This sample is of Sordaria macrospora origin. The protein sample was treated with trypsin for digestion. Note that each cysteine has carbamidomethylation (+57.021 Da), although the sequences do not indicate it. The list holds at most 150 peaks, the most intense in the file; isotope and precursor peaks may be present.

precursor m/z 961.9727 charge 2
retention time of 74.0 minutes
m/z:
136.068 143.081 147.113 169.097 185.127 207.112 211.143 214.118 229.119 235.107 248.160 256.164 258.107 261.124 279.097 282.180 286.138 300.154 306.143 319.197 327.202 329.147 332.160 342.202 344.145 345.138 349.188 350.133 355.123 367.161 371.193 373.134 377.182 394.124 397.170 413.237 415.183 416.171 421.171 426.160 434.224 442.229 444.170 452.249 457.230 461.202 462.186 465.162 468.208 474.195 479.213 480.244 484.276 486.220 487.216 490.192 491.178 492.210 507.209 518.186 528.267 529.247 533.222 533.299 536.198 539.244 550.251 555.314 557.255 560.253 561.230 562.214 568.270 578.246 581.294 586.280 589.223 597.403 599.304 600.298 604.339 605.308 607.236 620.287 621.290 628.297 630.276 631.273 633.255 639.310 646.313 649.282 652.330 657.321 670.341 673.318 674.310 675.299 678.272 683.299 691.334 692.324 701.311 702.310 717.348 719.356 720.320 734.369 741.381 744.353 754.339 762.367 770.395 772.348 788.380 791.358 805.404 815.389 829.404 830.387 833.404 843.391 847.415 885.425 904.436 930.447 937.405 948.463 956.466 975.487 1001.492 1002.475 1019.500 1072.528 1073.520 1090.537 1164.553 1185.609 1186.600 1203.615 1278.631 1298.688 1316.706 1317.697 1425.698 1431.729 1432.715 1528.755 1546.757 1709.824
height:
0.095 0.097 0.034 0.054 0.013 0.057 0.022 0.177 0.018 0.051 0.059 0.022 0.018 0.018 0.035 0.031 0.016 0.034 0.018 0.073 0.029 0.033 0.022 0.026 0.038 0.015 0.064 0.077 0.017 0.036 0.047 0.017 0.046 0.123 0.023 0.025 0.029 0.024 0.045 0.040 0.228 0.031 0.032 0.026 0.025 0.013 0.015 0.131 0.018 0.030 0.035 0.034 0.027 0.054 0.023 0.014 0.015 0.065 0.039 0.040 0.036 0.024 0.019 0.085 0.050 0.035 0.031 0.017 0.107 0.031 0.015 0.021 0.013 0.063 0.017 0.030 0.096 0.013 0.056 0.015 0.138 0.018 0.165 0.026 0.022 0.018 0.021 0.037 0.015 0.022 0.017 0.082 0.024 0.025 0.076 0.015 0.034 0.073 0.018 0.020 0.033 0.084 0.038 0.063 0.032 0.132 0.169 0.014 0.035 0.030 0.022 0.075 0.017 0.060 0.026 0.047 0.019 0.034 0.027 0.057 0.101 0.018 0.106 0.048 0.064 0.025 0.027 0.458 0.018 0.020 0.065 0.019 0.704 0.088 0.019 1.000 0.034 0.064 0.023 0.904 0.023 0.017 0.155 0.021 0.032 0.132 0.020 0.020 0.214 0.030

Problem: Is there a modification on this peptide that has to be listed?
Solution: Nope.

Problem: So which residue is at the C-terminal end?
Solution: Lysine (K)

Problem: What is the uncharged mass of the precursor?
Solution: With 1.00728 as the proton mass, (m/z − 1.00728) × 2 = 1921.931 Da.

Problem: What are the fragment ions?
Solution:
m/z 147.113: y1+
m/z 248.160: y2+
m/z 319.197: y3+
m/z 434.224: y4+
m/z 719.356: y7+
m/z 847.415: y8+
m/z 948.463: y9+
m/z 1019.500: y10+
m/z 1090.537: y11+
m/z 1203.615: y12+
m/z 1316.706: y13+
m/z 1431.729: y14+
m/z 1546.757: y15+
m/z 1709.824: y16+
m/z 143.081: b2+
m/z 214.118: b3+
m/z 377.182: b4+
m/z 492.210: b5+
m/z 607.236: b6+
m/z 720.320: b7+
m/z 833.404: b8+
m/z 904.436: b9+
m/z 829.404: y8-H2O+
m/z 830.387: y8-NH3+
m/z 930.447: y9-H2O+
m/z 1001.492: y10-H2O+
m/z 1002.475: y10-NH3+
m/z 1072.528: y11-H2O+
m/z 1185.609: y12-H2O+
m/z 1298.688: y13-H2O+
m/z 1528.755: y15-H2O+
m/z 474.195: b5-H2O+
m/z 589.223: b6-H2O+
m/z 702.310: b7-H2O+
m/z 815.389: b8-H2O+
m/z 349.188: a4+
m/z 692.324: a7+
m/z 805.404: a8+
m/z 185.127: internal LA
m/z 207.112: internal AY-CO
m/z 229.119: internal DI
m/z 235.107: internal AY
m/z 256.164: internal LAA
m/z 279.097: internal YD
m/z 286.138: internal DAV
m/z 306.143: internal AAY
m/z 342.202: internal DIL
m/z 344.145: internal DDI
m/z 345.138: internal TQD
m/z 350.133: internal AYD
m/z 394.124: internal YDD
m/z 413.237: internal DILA
m/z 421.171: internal AAYD
m/z 457.230: internal DDIL
m/z 465.162: internal AYDD
m/z 507.209: internal YDDI

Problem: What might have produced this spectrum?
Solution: AAAYDDILAATQDAVDATK
Estimated confidence: near certain